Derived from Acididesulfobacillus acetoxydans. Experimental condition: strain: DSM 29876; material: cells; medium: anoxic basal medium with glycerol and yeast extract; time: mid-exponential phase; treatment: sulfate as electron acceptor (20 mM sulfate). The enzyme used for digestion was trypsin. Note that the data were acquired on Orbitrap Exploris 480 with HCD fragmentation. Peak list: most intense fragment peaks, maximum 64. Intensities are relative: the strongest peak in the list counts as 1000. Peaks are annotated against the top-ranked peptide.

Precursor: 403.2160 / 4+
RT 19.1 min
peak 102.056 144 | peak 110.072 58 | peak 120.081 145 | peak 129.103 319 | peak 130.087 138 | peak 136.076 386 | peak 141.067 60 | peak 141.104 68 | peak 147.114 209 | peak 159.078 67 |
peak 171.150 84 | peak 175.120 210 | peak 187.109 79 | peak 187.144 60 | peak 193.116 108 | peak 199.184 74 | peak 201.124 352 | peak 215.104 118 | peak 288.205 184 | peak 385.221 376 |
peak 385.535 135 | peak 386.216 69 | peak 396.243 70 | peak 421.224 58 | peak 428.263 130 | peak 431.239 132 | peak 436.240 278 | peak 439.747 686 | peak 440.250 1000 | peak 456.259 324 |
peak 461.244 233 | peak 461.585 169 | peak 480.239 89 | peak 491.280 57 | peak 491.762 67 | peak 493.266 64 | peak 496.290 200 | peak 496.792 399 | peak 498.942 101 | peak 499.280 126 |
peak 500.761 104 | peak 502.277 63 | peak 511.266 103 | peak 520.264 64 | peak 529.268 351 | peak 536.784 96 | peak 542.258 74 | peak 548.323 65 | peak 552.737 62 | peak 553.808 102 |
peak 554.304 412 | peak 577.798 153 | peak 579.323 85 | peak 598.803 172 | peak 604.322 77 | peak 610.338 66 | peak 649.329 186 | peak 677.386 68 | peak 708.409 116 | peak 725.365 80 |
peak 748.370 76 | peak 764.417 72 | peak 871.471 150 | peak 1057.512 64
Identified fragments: 102.056 imm. E | 129.103 y1-H2O+ | 130.087 y1-NH3+ | 136.076 imm. Y | 147.114 y1+ | 193.116 b3++ | 201.124 a2+ | 385.221 b3+ | 385.535 y9+++ | 428.263 a4+ | 436.240 y6++ | 456.259 b4+ | 461.244 y11+++ | 491.762 y7-H2O++ | 498.942 y12+++ | 499.280 y12+++ isotope | 500.761 y7++ | 520.264 y8-H2O++ | 529.268 y8++ | 577.798 y9++ | 610.338 b6+ | 708.409 y5+ | 871.471 y6+
Rank 1: DLRAPGEYERLYK
Conf.: confident, 99%
Modifications: none
Elemental formula: C72H112N20O22
Precursor mass error: +5.5 ppm
Share of listed intensity explained: 42%
Cleavages seen: 9 of 12
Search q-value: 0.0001
Protein: CoB--CoM heterodisulfide reductase 1 iron-sulfur subunit A (DEACI_0457, A0A8S0W1S7)
Species: Acididesulfobacillus acetoxydans